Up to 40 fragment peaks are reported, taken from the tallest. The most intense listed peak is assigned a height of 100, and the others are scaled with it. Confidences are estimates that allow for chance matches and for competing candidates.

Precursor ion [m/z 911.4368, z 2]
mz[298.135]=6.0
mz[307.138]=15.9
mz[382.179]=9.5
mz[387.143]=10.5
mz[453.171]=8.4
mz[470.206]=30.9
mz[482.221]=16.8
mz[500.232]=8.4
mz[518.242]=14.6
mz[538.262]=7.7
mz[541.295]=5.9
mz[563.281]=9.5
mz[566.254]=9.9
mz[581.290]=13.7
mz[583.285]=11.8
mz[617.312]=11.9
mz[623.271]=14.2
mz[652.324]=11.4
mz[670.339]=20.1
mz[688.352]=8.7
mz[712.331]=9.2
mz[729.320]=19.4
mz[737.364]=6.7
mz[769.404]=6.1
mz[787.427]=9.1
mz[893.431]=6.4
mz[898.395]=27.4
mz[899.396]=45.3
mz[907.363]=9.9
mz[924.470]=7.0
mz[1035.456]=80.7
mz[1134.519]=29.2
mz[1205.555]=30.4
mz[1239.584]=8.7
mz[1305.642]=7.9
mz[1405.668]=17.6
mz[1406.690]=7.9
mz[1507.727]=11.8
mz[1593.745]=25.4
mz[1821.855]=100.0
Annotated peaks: 1821.855: parent, 1035.456: y(8), 470.206: y(3), 1205.555: y(10), 1134.519: y(9), 898.395: y(7), 1593.745: y(14), 670.339: b(7)-H2O, 1405.668: y(12), 307.138: y(2), 518.242: b(5), 617.312: b(6), 583.285: y(4), 566.254: y(4)-NH3, 712.331: y(5), 787.427: b(8), 688.352: b(7), 1239.584: b(12), 500.232: b(5)-H2O, 453.171: int(HGEE), 924.470: b(9), 769.404: b(8)-H2O, 298.135: b(3)-H2O
Proposed peptide: LDSTTVAVHGEEIYC(cam)K (near certain)
PTMs: carbamidomethylation on C15; Calculated monoisotopic mass: 1820.8615 Da; Mass error: -1.3 ppm; Matched intensity: 70%; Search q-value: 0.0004; From protein: Cysteine and glycine-rich protein 1 (Csrp1, P97315); Residues: 44-59; Peptide ends: one end was not made by the enzyme; Residues whose order the peaks leave open: L1-D2, S3-T4, G10-E11, C15-K16

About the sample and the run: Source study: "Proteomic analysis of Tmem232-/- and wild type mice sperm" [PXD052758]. The sample derives from Mus musculus. Proteolytic enzyme: trypsin. Instrument of acquisition: timsTOF Pro. Fragment peaks have been charge-reduced to 1+ wherever their charge could be determined.